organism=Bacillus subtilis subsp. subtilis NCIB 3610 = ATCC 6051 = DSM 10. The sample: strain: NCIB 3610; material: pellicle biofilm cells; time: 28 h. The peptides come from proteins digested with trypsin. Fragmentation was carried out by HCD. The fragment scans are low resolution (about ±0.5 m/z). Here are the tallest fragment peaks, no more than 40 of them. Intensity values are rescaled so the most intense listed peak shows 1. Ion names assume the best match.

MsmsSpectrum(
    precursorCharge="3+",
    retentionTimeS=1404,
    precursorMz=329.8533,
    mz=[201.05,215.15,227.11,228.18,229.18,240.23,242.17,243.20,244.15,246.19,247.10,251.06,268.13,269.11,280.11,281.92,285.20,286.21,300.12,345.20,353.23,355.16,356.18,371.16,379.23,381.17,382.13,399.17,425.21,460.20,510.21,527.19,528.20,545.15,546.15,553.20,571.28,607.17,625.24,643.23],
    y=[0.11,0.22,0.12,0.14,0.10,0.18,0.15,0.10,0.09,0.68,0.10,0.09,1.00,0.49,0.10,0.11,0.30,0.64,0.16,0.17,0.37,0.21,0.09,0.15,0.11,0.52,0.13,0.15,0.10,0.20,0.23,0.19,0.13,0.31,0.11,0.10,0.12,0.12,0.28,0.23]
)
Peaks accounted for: 246.19 = y2+, 268.13 = b2-H2O+, 286.21 = b2+ or y5-H2O++, 345.20 = y3+, 371.16 = a3+, 381.17 = b3-H2O+, 399.17 = b3+, 460.20 = y4+, 510.21 = b4-H2O+, 625.24 = b5-H2O+, 643.23 = b5+
Candidate sequences:
1. ERIEDVVK	0.99
Modified residues: none | Monoisotopic mass: 986.5397 Da | Matched intensity: 48% | Bond coverage: 4 of 7 | Protein's organism: Bacillus subtilis | Neutral mass: 986.538 Da